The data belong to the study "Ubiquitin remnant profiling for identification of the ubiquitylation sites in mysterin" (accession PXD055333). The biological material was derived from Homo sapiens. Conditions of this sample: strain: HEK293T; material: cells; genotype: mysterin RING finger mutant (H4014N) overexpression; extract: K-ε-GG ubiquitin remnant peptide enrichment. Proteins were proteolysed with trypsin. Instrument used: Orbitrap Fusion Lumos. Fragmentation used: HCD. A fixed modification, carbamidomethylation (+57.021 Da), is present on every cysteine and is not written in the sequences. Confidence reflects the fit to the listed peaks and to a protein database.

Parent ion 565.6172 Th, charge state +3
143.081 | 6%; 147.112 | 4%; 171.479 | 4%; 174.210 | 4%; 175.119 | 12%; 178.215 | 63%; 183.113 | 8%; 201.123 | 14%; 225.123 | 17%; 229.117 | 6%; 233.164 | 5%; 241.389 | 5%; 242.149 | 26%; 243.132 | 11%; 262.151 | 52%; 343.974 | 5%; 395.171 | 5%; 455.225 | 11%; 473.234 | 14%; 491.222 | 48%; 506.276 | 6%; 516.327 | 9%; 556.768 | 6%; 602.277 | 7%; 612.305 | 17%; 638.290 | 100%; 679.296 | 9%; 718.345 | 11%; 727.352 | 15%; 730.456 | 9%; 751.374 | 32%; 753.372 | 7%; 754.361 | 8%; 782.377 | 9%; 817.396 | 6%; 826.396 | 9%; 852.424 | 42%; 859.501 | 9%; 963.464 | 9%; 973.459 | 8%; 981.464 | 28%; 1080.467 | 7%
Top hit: LQTEK[+114.0429]ETLFNDSR (prob. 0.99)
Chemical formula: C71H115N21O27
Monoisotopic mass: 1693.8271 Da
Bond coverage: 9 of 12
Protein: GRIP1-associated protein 1 (GRIPAP1, Q4V328)
Taxon: Homo sapiens
Order not fixed by the main ion series: L1-Q2, T3-E4, N10-D11
Assignments: 175.119: y1; 225.123: b2-17; 242.149: b2; 262.151: y2; 455.225: int. TEK[+114.0429]-18; 473.234: int. TEK[+114.0429]; 491.222: y4; 602.277: int. TEK[+114.0429]E; 612.305: y9^2; 638.290: y5; 718.345: y11-18^2; 727.352: y11^2; 751.374: y6; 782.377: y12-18^2; 826.396: b6-17; 852.424: y7; 981.464: y8